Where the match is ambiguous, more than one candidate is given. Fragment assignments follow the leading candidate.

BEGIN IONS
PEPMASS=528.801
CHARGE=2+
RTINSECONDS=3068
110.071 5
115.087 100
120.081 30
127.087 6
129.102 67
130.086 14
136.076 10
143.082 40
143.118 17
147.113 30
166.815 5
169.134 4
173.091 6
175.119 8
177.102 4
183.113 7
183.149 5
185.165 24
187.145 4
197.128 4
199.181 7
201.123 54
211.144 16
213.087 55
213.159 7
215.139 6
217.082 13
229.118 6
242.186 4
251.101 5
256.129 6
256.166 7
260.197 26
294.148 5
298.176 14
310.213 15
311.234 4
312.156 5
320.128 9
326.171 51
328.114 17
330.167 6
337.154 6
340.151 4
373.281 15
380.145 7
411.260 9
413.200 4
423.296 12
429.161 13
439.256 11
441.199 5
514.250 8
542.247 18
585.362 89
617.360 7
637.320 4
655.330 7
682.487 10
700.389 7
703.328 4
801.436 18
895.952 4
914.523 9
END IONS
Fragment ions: 147.113 y1, 260.197 y2, 373.281 y3, 585.362 y5, 700.389 y6, 801.436 y7, 914.523 y8, 143.082 b1, 256.166 b2, 129.102 y1-H2O, 130.086 y1-NH3, 242.186 y2-H2O, 115.087 a1, 312.156 int(ITD-H2O), 326.171 int(PDI), 328.114 int(DPD), 330.167 int(ITD), 429.161 int(TDPD), 439.256 int(PDIL), 441.199 int(DPDI)
Top candidate: (carb)-VITDPDILK - 0.99
PTMs: carbamylation on the N-terminus
Chemical formula: C47H81N11O16
Matched intensity: 54%
Cleavages seen: 7 of 8
Protein: Diacylglycerol kinase alpha (DGKA, P23743)
Position in protein: 635-643
Protein's organism: Homo sapiens
Observed mass: 1055.587 Da
Order not fixed by the main ion series: P5-D6

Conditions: Organism(s): Homo sapiens. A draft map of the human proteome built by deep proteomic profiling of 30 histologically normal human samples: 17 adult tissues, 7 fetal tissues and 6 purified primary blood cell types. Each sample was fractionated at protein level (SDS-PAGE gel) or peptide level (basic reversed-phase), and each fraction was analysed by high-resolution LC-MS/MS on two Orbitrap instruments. The sample: clinical group: histologically normal; time: adult; material: CD4+ T cells; extract: basic reversed-phase peptide fractionation; method: basic reversed-phase fractionation, LTQ Orbitrap Velos; fraction: 04. Proteins were digested with trypsin. Fragment ions were generated by HCD.